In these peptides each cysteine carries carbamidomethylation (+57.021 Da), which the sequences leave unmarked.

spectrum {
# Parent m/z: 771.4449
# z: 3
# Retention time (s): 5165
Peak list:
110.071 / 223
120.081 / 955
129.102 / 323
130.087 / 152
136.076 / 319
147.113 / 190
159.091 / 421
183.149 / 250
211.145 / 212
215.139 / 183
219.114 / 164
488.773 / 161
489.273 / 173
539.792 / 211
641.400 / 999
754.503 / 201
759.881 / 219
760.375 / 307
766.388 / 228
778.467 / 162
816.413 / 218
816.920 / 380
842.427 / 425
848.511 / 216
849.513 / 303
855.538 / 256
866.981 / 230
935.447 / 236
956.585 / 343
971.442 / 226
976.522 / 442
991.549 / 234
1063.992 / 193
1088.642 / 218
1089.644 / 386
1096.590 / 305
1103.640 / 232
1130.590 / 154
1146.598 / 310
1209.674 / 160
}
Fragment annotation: 147.113: y1 +K, 641.400: y6, 855.538: y8 +TL, 956.585: y9 +T, 1103.640: y10 +F, 1096.590: b10, 1209.674: b11 +L, 129.102: y1-H2O, 130.087: y1-NH3, 539.792: b10-H2O(2+), 215.139: a2, 120.081: imm(F)
Best match: EIEKPIAVSELFTTLPIVQGK (prob. 0.90)
Theoretical neutral mass: 2311.3039 Da; Error: +3.9 ppm; Bonds covered: 6 of 20; Protein match: Ribonuclease P protein subunit p30 (Rpp30, O88796); Location: 47-67; Organism: Mus musculus

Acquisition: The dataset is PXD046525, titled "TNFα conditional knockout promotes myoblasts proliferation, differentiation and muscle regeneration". Species sampled: Mus musculus. Enzyme used for proteolysis: trypsin. Note that the data were acquired on Orbitrap Exploris 480 with HCD fragmentation.